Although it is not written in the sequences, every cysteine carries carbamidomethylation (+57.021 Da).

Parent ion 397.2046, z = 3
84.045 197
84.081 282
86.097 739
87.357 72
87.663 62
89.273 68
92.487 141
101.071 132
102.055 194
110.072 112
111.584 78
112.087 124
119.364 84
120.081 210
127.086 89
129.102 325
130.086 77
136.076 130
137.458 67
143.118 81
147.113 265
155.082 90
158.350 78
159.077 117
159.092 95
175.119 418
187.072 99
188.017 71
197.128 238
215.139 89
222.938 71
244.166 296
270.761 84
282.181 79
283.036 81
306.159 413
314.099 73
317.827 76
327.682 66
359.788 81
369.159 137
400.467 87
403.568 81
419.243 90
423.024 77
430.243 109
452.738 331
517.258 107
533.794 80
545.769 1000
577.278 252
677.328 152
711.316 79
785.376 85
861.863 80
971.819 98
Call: VGEAREELMR
Match confidence: 99%
Molecular formula: C48H84N16O17S | Calculated mass: 1188.5921 Da | Explained intensity: 45% | Cleavages seen: 7 of 9 | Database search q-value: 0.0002
Fragment matches: [(84.05, "immonium E-H2O"), (86.10, "immonium L/I"), (102.06, "immonium E"), (112.09, "immonium R-NH3"), (129.10, "a2"), (175.12, "y1"), (306.16, "y2"), (419.24, "y3"), (452.74, "y7++"), (517.26, "y8++"), (545.77, "y9++"), (677.33, "y5")]

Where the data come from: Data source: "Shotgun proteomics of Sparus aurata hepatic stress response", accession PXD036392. Origin (species): Sparus aurata. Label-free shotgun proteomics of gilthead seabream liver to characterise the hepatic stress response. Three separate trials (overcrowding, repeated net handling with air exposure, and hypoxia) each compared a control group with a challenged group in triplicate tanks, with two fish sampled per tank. The digesting enzyme was trypsin. Run on Q Exactive.